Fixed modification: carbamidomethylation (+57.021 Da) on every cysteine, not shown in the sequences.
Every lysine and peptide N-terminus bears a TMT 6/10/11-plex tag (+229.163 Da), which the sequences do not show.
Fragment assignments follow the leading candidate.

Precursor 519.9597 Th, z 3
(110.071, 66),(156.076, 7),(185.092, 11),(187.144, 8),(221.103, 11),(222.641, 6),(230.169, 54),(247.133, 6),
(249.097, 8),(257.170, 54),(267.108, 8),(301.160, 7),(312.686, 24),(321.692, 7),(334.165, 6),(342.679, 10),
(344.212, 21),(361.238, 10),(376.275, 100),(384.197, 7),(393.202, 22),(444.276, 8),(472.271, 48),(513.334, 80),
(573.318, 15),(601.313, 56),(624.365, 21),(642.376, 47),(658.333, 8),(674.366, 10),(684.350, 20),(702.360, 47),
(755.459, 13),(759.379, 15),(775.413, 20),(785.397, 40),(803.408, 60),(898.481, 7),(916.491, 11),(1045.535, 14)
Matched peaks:
376.275 → y1
513.334 → y2
257.170 → y2(2+)
642.376 → y3
321.692 → y3(2+)
755.459 → y4
344.212 → b1
472.271 → b2
601.313 → b3
702.360 → b4
803.408 → b5
916.491 → b6
1045.535 → b7
624.365 → y3-H2O
312.686 → y3-H2O(2+)
684.350 → b4-H2O
785.397 → b5-H2O
898.481 → b6-H2O
444.276 → a2
573.318 → a3
674.366 → a4
775.413 → a5
249.097 → internal EH-H2O
267.108 → internal EH
110.071 → imm(H)
230.169 → cleaved tag
First choice: NQQ(deam)TTIEHK
ID confidence: 99%
Not ruled out: nothing close
Molecular formula: C61[13C]8H114N16[15N]2O22
Theoretical neutral mass: 1556.8564 Da
Error: +0.5 ppm
Explained intensity: 86%
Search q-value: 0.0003

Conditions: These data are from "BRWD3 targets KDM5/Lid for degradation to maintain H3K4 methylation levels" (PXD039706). The sample is from Drosophila melanogaster. Recorded for this sample: material: embryos; time: 18-24 h after egg laying; extract: anti-HA immunoprecipitation; mixed conditions: BRWD3-HA IP and Oregon-R control IP, 3 replicates each. The sample was digested using trypsin. Which instrument and fragmentation? Orbitrap Fusion and HCD.